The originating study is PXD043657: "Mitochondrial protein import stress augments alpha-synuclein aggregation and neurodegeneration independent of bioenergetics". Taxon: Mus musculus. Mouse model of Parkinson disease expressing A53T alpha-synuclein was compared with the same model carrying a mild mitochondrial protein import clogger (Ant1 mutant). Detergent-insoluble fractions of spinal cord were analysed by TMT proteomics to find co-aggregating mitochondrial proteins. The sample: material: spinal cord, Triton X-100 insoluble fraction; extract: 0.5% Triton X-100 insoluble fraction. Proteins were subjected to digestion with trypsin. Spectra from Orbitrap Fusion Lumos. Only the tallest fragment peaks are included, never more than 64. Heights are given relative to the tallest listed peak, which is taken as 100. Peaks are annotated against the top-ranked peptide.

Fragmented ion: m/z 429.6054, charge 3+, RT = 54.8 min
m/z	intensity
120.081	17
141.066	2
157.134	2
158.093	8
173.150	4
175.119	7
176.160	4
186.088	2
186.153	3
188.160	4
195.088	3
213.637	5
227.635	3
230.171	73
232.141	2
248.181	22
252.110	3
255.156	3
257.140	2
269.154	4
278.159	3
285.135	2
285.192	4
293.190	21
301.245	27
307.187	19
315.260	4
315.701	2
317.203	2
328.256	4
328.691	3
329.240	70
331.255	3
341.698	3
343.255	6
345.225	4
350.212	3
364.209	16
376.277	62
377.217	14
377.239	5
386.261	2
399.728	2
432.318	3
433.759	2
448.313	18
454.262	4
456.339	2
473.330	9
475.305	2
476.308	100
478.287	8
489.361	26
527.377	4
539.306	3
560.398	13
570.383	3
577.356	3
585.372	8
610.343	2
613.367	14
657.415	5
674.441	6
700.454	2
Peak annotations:
376.277: y1
489.361: y2
560.398: y3
674.441: y4
329.240: b1
476.308: b2
613.367: b3
307.187: b3^2
364.209: b4^2
399.728: b5^2
657.415: y4-17
301.245: a1
448.313: a2
585.372: a3
158.093: int. NA-28
186.088: int. NA
252.110: int. HN
257.140: int. FH-28
285.135: int. FH
120.081: imm F
230.171: tag ion
Peptide call: (tmt)-VFHNALK(tmt) - 0.99
Monoisotopic mass: 1285.7912 Da; Precursor error: +2.4 ppm; Explained intensity: 71%; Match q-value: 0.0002